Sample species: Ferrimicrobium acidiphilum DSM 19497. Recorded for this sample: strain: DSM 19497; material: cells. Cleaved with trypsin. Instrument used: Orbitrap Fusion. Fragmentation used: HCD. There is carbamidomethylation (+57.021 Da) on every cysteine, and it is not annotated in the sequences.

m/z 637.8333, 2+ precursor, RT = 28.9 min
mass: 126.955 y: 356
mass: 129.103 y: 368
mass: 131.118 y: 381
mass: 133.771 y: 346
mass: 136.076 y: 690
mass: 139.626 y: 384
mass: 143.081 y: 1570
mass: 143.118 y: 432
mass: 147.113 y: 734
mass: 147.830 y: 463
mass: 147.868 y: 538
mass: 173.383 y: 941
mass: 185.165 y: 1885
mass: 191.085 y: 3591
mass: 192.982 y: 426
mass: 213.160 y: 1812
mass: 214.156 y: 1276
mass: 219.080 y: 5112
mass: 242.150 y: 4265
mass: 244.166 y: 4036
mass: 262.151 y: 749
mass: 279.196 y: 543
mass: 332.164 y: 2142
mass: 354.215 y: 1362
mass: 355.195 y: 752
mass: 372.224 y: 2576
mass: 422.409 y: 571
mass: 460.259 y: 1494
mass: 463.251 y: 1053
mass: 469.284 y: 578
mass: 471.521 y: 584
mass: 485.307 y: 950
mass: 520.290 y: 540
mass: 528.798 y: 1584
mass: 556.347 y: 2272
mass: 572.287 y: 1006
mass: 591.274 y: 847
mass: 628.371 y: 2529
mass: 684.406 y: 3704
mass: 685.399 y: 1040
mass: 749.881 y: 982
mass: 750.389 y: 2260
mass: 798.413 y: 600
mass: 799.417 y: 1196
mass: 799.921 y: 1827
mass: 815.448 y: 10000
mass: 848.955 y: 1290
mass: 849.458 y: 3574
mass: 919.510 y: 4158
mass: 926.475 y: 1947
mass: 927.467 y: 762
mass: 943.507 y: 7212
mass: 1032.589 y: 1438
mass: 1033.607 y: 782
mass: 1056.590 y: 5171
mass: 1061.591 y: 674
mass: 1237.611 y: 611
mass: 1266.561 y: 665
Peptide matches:
1. SMLQMQAIQPK (confident)
Molecular formula: C54H95N15O16S2; Calculated monoisotopic mass: 1273.6523 Da; Precursor error: -0.2 ppm; Explained intensity: 59%; Backbone bonds with an ion: 9 of 10; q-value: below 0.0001; Protein: Membrane protein insertase YidC (yidC, A0A0D8FU09); Species: Ferrimicrobium acidiphilum; Observed mass: 1273.652 Da
Peak labels: 129.103: y1-H2O, 147.113: y1, 191.085: a2, 214.156: internal LQ-CO, 219.080: b2, 242.150: internal LQ, 244.166: y2, 332.164: b3, 354.215: y3-H2O, 355.195: y3-NH3, 372.224: y3, 485.307: y4, 520.290: y9-NH3 2+, 528.798: y9 2+, 556.347: y5, 684.406: y6, 798.413: y7-NH3, 815.448: y7, 926.475: y8-NH3, 943.507: y8, 1056.590: y9